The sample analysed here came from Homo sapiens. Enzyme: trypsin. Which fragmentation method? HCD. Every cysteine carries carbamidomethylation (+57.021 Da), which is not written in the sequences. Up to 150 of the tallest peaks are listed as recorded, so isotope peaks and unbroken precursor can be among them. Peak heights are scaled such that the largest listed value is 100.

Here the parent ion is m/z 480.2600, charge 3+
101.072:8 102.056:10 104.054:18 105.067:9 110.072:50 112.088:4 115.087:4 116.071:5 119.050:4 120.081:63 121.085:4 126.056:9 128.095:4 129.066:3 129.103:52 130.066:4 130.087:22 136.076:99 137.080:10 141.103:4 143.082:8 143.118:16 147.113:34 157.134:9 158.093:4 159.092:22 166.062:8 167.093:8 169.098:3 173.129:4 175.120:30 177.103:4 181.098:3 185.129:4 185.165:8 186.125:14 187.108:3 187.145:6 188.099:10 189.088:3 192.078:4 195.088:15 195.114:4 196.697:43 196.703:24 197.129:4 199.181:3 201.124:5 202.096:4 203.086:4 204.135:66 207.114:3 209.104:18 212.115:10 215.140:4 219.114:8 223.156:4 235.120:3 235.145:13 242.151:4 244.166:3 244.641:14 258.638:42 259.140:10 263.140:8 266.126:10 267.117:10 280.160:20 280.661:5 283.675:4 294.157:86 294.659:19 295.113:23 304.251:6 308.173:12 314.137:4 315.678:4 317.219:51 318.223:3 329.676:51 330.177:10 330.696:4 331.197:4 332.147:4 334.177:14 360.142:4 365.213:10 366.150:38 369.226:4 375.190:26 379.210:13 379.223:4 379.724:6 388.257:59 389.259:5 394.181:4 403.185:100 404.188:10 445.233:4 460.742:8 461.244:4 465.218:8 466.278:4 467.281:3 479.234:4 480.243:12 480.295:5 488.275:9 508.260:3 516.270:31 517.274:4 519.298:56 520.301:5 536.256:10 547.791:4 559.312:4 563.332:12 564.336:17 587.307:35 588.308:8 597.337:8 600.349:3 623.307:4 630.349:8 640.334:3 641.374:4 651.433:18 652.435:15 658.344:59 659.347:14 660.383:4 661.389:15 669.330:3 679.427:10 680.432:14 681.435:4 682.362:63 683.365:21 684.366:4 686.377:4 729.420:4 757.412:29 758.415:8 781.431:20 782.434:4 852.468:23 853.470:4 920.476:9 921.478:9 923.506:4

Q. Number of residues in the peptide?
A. 14 residues.

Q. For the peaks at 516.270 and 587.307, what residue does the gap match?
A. The residue matching the gap of 71.037 is alanine (A), residue mass 71.037.

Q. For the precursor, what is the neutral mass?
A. 1437.758 Da, i.e. (m/z − 1.00728) × 3.

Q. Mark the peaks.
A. [(147.11, "y1 +K"), (204.14, "y2 +G"), (317.22, "y3 +L"), (388.26, "y4 +A"), (519.30, "y5 +M"), (682.36, "y6 +Y"), (781.43, "y7 +V"), (852.47, "y8 +A"), (923.51, "y9 +A"), (209.10, "b2 +AH"), (266.13, "b3 +G"), (403.19, "b4 +H"), (202.10, "b4^2+"), (516.27, "b5 +L"), (258.64, "b5^2+"), (587.31, "b6 +A"), (294.16, "b6^2+"), (658.34, "b7 +A"), (329.68, "b7^2+"), (757.41, "b8 +V"), (379.21, "b8^2+"), (920.48, "b9 +Y"), (460.74, "b9^2+"), (129.10, "y1-18"), (130.09, "y1-17"), (186.13, "y2-18"), (187.11, "y2-17"), (640.33, "b7-18"), (375.19, "a4"), (488.28, "a5"), (559.31, "a6"), (630.35, "a7"), (729.42, "a8"), (115.09, "internal AA-28"), (143.08, "internal AA"), (157.13, "internal LA-28"), (167.09, "internal HG-28"), (185.13, "internal LA"), (195.09, "internal HG"), (203.09, "internal MA"), (235.15, "internal VY-28"), (242.15, "internal AAV"), (263.14, "internal VY"), (267.12, "internal YM-28"), (295.11, "internal YM"), (308.17, "internal GHL"), (332.15, "internal HGH"), (334.18, "internal AVY"), (366.15, "internal YMA"), (394.18, "internal VYM"), (445.23, "internal HGHL"), (465.22, "internal AVYM"), (479.23, "internal YMAL"), (104.05, "immonium M"), (110.07, "immonium H"), (136.08, "immonium Y"), (137.08, "immonium Y isotope"), (259.14, "b5^2+ isotope"), (294.66, "b6^2+ isotope"), (318.22, "y3 isotope"), (330.18, "b7^2+ isotope"), (389.26, "y4 isotope"), (404.19, "b4 isotope"), (461.24, "b9^2+ isotope"), (517.27, "b5 isotope"), (520.30, "y5 isotope"), (588.31, "b6 isotope"), (659.35, "b7 isotope"), (683.37, "y6 isotope"), (684.37, "y6 2nd isotope"), (758.42, "b8 isotope"), (782.43, "y7 isotope"), (853.47, "y8 isotope"), (921.48, "b9 isotope")]

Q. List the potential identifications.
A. AHGHLAAVYMALGK (almost certain, 99%)

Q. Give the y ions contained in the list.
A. y1, y2, y3, y4, y5, y6, y7, y8 and y9.